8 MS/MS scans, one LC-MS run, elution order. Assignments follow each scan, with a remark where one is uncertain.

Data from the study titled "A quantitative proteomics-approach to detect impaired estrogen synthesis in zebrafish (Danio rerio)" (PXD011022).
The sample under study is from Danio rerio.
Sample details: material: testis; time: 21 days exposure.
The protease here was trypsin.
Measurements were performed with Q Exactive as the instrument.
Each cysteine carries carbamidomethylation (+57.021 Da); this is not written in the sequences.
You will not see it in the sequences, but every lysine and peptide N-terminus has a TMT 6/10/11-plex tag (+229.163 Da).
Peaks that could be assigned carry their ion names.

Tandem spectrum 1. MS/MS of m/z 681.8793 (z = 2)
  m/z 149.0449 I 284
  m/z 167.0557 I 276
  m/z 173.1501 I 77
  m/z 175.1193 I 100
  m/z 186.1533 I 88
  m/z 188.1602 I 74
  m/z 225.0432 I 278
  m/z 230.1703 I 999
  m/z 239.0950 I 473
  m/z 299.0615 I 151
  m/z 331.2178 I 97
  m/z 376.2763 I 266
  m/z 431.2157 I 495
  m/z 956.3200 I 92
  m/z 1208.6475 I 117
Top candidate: no peptide assigned

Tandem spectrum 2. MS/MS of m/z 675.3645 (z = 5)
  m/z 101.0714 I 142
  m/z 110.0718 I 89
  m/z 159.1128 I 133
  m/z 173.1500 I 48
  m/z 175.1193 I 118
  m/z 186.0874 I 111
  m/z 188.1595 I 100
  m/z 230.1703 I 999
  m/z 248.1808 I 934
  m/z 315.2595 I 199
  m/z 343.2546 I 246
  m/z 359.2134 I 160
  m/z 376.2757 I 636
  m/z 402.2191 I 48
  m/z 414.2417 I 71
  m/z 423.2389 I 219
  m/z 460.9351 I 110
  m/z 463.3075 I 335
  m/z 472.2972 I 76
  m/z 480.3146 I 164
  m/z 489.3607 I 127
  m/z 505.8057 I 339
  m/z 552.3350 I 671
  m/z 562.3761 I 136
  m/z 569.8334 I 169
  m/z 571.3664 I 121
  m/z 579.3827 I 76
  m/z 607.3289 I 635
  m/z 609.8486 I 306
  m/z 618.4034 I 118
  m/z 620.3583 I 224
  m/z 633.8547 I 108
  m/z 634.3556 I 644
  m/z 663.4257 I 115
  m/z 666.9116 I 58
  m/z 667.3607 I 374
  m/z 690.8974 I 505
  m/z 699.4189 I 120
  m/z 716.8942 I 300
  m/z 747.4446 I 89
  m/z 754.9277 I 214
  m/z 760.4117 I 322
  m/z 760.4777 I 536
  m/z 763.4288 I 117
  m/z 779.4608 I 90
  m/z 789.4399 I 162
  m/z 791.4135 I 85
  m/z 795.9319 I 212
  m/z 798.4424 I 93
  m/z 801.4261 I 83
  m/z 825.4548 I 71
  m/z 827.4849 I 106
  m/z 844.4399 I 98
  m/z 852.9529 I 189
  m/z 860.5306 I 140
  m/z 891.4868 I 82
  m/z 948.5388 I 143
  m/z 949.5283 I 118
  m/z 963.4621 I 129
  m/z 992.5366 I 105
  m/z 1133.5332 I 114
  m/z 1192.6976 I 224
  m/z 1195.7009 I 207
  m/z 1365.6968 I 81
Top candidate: unknown

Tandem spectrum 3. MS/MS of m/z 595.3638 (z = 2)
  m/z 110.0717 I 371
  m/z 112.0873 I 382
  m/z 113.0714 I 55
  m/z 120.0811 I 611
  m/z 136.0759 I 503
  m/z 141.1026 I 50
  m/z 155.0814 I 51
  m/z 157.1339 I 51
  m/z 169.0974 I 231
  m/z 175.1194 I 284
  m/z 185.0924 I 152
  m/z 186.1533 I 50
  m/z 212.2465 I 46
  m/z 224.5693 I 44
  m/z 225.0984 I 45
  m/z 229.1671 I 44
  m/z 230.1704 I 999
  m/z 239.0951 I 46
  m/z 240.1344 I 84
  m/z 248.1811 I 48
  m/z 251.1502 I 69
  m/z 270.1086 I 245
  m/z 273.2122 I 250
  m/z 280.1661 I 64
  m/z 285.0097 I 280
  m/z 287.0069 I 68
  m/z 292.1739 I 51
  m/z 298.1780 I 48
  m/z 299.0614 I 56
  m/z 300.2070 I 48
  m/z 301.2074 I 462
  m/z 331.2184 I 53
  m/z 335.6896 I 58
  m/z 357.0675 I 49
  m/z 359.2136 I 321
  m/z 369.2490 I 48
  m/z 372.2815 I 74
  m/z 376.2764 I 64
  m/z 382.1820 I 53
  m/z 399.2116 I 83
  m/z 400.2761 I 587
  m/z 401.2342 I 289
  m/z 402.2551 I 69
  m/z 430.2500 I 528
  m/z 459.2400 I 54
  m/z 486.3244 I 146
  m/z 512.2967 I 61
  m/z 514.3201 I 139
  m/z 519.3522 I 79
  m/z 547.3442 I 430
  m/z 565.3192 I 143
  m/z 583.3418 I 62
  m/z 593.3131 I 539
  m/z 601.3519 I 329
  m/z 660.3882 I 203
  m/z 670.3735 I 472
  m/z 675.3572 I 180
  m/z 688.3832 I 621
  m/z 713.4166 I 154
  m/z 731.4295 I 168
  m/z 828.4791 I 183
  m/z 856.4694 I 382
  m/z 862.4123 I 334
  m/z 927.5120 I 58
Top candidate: no reliable match

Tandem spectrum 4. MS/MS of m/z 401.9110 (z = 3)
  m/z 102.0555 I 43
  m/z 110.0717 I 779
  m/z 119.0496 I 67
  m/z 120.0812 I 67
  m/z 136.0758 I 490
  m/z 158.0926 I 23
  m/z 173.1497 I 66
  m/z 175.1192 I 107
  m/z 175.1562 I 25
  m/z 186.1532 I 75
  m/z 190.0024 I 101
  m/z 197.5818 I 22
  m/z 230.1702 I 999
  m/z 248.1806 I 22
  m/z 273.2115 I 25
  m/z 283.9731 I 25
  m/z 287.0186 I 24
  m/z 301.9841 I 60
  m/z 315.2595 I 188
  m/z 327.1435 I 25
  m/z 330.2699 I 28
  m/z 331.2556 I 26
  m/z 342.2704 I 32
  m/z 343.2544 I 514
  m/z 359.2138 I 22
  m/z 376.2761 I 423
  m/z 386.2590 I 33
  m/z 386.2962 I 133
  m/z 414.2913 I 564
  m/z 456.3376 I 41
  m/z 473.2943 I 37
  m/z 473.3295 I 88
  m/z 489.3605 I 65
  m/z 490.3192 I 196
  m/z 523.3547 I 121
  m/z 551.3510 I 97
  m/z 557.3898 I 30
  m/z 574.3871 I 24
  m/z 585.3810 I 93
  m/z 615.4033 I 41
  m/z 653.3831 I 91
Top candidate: no reliable match

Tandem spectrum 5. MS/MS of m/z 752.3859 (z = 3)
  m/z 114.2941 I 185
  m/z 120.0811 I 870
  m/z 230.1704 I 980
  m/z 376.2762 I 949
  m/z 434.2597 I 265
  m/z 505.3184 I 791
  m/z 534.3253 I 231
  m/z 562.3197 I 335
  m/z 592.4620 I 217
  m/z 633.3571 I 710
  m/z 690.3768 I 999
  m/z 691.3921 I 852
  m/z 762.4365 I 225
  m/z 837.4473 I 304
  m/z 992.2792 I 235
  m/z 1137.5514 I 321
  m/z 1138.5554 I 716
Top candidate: no reliable match
Seems to contain ions of: FGQAGFNADVQEAWQK, charge 3, m/z 752.06; its peaks: y1 376.28, b2 434.26, b3 562.32, b4 633.36, b5 690.38, b6 837.45, b9 1137.55

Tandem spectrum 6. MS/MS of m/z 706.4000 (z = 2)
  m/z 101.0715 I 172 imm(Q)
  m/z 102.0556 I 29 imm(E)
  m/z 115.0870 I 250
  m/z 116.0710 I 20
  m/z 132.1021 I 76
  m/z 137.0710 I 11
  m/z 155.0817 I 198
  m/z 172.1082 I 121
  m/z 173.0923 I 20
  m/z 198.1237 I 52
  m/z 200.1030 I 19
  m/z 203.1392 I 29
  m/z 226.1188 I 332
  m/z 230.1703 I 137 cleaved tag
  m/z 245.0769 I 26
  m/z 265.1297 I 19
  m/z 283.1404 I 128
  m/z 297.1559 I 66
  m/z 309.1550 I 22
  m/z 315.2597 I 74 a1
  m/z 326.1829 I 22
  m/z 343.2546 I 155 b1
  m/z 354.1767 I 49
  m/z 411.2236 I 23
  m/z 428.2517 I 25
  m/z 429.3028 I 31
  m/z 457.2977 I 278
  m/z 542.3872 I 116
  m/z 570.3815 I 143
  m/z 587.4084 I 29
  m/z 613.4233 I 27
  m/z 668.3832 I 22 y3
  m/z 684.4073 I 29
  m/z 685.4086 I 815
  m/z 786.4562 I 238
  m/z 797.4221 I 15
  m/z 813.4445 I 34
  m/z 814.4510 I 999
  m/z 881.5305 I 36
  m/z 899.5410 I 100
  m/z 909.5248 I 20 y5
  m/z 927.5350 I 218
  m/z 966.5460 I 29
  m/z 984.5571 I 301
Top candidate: LCIQYEK (35%); alternatively something else (65%)

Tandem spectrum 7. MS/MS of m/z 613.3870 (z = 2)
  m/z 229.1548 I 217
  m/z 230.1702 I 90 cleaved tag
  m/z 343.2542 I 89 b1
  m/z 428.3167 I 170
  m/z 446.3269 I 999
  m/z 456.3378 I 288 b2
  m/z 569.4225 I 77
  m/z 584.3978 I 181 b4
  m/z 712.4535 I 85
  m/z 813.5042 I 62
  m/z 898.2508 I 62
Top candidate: LIAGHEK (65%); alternatively something else (35%)

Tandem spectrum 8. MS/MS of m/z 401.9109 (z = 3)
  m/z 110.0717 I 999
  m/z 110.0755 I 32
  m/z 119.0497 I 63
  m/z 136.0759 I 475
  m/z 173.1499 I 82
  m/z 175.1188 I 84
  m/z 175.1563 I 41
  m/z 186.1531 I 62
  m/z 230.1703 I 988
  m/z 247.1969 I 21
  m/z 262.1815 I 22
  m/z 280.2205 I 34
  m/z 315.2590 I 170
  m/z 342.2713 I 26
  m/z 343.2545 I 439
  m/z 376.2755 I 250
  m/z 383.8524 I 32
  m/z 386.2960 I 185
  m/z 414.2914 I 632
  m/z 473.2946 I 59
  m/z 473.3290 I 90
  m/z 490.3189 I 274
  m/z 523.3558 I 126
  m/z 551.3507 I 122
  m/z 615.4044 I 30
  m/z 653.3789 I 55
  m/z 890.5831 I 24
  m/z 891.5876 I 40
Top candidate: none found